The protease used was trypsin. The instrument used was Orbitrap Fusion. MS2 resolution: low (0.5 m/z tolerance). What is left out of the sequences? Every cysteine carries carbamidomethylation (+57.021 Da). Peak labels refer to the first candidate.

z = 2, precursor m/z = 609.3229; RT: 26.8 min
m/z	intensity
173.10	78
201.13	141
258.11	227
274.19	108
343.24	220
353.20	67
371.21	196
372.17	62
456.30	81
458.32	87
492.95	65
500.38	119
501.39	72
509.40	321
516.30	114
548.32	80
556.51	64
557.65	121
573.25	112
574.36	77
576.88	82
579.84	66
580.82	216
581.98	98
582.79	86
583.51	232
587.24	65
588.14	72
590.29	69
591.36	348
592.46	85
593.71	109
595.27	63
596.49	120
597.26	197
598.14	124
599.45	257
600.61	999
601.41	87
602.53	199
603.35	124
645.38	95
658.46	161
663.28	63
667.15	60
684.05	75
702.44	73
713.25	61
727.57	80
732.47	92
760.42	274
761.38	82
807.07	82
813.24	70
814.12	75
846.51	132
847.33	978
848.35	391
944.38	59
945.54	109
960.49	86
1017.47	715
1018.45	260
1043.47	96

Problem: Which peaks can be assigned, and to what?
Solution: 274.19 = y2; 516.30 = y4; 645.38 = y5; 760.42 = y6; 847.33 = y7; 960.49 = y8; 1017.47 = y9; 509.40 = y9(2+); 201.13 = b2; 258.11 = b3; 371.21 = b4; 458.32 = b5; 573.25 = b6; 702.44 = b7; 944.38 = b9; 1043.47 = b10; 353.20 = b4-H2O; 813.24 = b8-H2O; 173.10 = a2; 343.24 = a4; 600.61 = parent-H2O(2+); 372.17 = b4 isotope; 761.38 = y6 isotope; 848.35 = y7 isotope; 1018.45 = y9 isotope

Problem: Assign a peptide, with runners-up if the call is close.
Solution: SLGLSDEEIVR (0.99)

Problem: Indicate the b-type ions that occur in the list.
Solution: b2, b3, b4, b5, b6, b7, b9 and b10.

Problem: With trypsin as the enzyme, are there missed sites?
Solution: Zero.